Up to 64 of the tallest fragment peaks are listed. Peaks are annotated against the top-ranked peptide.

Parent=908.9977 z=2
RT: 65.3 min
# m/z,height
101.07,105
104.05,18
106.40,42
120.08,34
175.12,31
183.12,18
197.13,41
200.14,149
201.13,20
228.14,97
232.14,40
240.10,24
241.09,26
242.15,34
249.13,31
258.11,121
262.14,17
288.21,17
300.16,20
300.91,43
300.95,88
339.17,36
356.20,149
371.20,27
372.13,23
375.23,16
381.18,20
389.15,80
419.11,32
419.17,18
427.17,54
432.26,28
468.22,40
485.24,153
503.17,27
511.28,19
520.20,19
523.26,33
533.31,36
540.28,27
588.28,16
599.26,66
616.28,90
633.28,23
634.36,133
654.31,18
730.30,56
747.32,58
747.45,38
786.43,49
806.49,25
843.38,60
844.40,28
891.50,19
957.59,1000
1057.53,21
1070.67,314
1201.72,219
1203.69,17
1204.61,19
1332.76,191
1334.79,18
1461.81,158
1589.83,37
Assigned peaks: y(1) +R at 175.12, y(2) +G at 232.14, y(4) +TV at 432.26, y(5) +T at 533.31, y(6) +T at 634.36, y(7) +I at 747.45, y(9) +PL at 957.59, y(10) +L at 1070.67, y(11) +M at 1201.72, y(12) +M at 1332.76, y(13) +E at 1461.81, b(2) +NL at 228.14, b(3) +Q at 356.20, b(4) +E at 485.24, b(5) +M at 616.28, b(6) +M at 747.32, y(14)-H2O 2+ at 786.43, b(3)-NH3 at 339.17, b(4)-NH3 at 468.22, b(5)-NH3 at 599.26, b(6)-NH3 at 730.30, b(7)-NH3 at 843.38, a(2) at 200.14, int TV-H2O at 183.12, int TV at 201.13, int QE-H2O at 240.10, int LQ at 242.15, int QE at 258.11, int LQE at 371.20, int QEM at 389.15, int QEMM at 520.20, Q immonium at 101.07, M immonium at 104.05
Assignment: NLQEMMLPLITTTVGR (99%)
Calculated monoisotopic mass: 1815.9587 Da | Share of listed intensity explained: 81% | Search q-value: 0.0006

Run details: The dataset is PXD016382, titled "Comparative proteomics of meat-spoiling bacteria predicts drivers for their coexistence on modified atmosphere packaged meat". Experimental condition: material: bacterial cells; medium: meat simulation medium; time: exponential growth phase. The proteins had been digested by trypsin. The measurements used Q Exactive HF-X as the mass spectrometer and HCD for fragmentation.